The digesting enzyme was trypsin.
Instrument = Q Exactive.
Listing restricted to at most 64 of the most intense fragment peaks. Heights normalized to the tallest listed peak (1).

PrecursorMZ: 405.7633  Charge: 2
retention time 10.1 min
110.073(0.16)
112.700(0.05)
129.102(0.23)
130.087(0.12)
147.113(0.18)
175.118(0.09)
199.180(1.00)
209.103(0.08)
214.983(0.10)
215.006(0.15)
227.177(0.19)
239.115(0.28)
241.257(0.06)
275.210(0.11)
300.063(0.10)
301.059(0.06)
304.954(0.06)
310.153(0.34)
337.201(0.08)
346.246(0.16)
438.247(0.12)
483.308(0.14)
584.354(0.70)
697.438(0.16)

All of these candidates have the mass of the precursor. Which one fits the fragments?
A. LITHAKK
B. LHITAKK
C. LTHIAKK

Select A (LITHAKK). Matching the b and y ions to the spectrum gives 7 for A, 4 for B and 4 for C.

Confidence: high
Explained peaks:
- 110.073: imm. H
- 129.102: y1-H2O
- 130.087: y1-NH3
- 147.113: y1
- 199.180: a2
- 209.103: int. HA
- 227.177: b2
- 239.115: int. TH
- 275.210: y2
- 310.153: int. THA
- 337.201: int. HAK
- 346.246: y3
- 438.247: int. THAK
- 483.308: y4
- 584.354: y5
- 697.438: y6